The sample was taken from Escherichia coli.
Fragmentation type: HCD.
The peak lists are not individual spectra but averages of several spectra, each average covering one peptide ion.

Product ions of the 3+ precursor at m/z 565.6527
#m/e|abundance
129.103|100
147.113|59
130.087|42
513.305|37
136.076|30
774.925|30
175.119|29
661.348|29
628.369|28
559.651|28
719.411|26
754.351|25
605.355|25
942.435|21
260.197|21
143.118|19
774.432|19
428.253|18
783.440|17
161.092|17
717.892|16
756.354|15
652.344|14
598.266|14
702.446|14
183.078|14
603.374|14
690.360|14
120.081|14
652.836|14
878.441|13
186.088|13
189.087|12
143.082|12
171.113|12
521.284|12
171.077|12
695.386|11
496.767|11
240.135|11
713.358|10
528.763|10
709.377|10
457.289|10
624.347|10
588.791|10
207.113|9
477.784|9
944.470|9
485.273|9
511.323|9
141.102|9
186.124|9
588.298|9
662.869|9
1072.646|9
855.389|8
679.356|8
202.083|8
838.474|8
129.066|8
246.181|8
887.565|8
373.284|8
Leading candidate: KQLDHGQK[Carboxymethyl]VTELLK
Probability correct: 0.99
Other possibilities: none found
Modified residues: carboxymethylation on K8
Molecular formula: C74H127N21O24
Calculated mass: 1693.9363 Da
Matched intensity: 37%
From protein: ATP synthase subunit alpha (atpA, P0ABB0)
Position in protein: 419-432
Order not fixed by the main ion series: K1-D4, H5-G6, Q7-K8, T10-E11
What each peak is:
  120.081 b2-H2O 2+
  129.103 y1-H2O
  130.087 y1-NH3
  147.113 y1
  240.135 b2-NH3
  260.197 y2
  373.284 y3
  485.273 b4
  559.651 prec-H2O 3+
  603.374 y5
  652.836 b11-H2O 2+
  661.348 b6-H2O
  679.356 b6
  702.446 y6
  709.377 b12-H2O 2+
  774.925 b13 2+